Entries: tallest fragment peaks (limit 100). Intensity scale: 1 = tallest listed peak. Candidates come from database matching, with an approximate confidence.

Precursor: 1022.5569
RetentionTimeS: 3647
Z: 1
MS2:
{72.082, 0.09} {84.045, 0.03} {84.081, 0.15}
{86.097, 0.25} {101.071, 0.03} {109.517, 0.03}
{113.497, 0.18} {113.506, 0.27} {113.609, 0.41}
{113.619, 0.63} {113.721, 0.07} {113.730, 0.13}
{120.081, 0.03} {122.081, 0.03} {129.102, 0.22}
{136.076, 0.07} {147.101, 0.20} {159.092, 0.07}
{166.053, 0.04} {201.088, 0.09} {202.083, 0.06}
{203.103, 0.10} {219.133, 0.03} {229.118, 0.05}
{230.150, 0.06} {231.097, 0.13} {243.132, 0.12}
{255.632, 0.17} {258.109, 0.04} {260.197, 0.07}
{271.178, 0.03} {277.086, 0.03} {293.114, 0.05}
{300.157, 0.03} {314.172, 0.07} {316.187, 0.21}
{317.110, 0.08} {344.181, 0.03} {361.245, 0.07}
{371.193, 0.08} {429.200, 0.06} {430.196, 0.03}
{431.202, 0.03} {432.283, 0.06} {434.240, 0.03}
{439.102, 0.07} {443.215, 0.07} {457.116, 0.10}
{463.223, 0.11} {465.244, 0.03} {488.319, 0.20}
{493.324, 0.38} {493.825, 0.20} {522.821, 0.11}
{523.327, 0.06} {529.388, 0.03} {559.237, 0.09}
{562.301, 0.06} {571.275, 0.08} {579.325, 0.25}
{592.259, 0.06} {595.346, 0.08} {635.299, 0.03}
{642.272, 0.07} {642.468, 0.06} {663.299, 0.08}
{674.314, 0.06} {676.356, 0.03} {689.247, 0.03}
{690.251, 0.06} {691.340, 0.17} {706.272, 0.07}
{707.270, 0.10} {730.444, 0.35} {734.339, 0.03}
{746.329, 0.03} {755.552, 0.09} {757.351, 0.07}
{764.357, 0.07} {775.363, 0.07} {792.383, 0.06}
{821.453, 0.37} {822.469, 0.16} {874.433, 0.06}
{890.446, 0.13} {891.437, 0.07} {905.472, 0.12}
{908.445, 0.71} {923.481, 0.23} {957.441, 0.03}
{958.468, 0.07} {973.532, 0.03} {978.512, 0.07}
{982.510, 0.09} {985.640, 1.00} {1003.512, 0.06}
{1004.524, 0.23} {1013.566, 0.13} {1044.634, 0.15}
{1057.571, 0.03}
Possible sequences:
1) YEIERTIV [good, 90%]
Modifications: none
Formula: C46H75N11O15
Explained intensity: 13%
Backbone bonds with an ion: 5 of 7
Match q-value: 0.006
Order not shown by the fragments: Y1-E2, I3-E4
Assigned peaks:
ion	m/z
y4+	488.319
y6+	730.444
b2+	293.114
b5+	691.340
b6+	792.383
b7+	905.472
b5-NH3+	674.314
b6-NH3+	775.363
immonium V	72.082
immonium E-H2O	84.045
immonium L/I	86.097
immonium Y	136.076

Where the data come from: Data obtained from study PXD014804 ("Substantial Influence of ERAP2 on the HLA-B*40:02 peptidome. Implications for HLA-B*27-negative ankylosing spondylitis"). Sampled organism(s): Homo sapiens. The study asks how the aminopeptidase ERAP2 shapes the peptide repertoire presented by HLA-B*40:02, an MHC class I allele linked to ankylosing spondylitis. HLA-B*40:02-bound peptides from wild-type and CRISPR ERAP2-knockout C1R-B*40:02 transfectant cells were compared by label-free quantitative LC-MS/MS, with three independent preparations per cell line. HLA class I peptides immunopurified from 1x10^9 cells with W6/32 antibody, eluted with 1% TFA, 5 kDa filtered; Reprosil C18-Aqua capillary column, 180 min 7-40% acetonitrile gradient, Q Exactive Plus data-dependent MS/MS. Sample details: strain: HMy2.C1R transfected with HLA-B*40:02; material: B lymphoblastoid cells; extract: HLA class I-bound peptides (W6/32 immunoaffinity, acid elution). Take into account that no protease digestion was applied to these peptides. Fragmented using HCD.